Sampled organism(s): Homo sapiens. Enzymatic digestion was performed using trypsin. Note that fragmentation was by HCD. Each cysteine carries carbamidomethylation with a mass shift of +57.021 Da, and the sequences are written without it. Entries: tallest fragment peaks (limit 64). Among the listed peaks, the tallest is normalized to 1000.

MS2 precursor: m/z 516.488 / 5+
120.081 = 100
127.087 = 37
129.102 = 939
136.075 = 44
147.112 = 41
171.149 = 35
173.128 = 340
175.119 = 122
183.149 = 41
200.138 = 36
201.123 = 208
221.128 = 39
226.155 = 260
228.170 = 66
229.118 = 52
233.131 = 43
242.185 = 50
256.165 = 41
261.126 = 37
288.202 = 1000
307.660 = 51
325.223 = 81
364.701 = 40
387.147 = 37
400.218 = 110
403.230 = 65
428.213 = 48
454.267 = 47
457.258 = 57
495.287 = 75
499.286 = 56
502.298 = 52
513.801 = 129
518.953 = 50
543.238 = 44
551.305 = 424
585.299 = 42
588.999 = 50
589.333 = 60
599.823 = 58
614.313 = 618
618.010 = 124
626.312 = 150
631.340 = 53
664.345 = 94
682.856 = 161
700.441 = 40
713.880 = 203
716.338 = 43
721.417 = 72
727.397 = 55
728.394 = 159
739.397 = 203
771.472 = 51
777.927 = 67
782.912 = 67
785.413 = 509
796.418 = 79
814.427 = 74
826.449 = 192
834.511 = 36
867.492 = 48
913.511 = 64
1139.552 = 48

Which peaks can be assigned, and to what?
[(175.119, "y1"), (288.202, "y2"), (403.230, "y3"), (502.298, "y4"), (631.340, "y5"), (728.394, "y6"), (364.701, "y6++"), (785.413, "y7"), (913.511, "y8"), (457.258, "y8++"), (513.801, "y9++"), (599.823, "y11++"), (664.345, "y12++"), (713.880, "y13++"), (777.927, "y14++"), (518.953, "y14+++"), (826.449, "y15++"), (551.305, "y15+++"), (588.999, "y16+++"), (618.010, "y17+++"), (228.170, "b2"), (400.218, "b4"), (499.286, "b5"), (614.313, "b6"), (307.660, "b6++"), (727.397, "b7"), (814.427, "b8"), (796.418, "b8-H2O"), (173.128, "int(IS-CO)"), (201.123, "int(IS)"), (226.155, "int(PK)"), (229.118, "int(DI)"), (242.185, "int(LK)"), (325.223, "int(PKV)"), (387.147, "int(GDVD)"), (454.267, "int(PKVE)"), (626.312, "int(PKVEGD)"), (589.333, "y16+++ 13C")]

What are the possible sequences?
VKGDVDISLPKVEGDLKGPEVDIR
How sure: 0.99

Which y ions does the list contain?
y1, y2, y3, y4, y5, y6, y7, y8, y9, y11, y12, y13, y14, y15, y16 and y17.

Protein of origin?
Neuroblast differentiation-associated protein AHNAK (AHNAK, Q09666), residues 2977 to 3000.

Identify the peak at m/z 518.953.
Identity of m/z 518.953: y14+++ - the last 14 residues (KVEGDLKGPEVDIR), charge 3+.

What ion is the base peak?
At m/z 288.202: y2, corresponding to the last 2 residues (IR), charge 1+.